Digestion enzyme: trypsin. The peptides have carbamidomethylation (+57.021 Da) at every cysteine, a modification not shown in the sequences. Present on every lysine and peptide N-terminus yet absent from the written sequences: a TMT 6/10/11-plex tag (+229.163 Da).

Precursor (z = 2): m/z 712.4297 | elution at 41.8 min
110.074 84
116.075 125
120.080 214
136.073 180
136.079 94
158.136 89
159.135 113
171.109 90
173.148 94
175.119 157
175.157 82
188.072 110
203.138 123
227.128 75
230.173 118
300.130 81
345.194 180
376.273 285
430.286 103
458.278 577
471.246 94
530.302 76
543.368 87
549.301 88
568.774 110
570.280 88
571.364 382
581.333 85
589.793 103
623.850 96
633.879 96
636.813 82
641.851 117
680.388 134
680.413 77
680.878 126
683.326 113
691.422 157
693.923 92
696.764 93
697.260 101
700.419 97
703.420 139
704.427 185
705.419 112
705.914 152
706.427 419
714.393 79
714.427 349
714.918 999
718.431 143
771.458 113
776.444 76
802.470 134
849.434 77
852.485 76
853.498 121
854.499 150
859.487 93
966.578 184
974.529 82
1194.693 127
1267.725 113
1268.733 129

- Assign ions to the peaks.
  376.273 → y1
706.427 → y5
853.498 → y6
966.578 → y7
345.194 → b1
458.278 → b2
571.364 → b3
718.431 → b4
700.419 → b4-H2O
430.286 → a2
543.368 → a3
703.420 → p-H2O 2+
120.080 → immonium F

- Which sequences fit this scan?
  DILFTTGAK [secure, 99%]

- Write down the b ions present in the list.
  b1, b2, b3 and b4.

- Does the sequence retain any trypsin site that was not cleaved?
  Zero missed sites.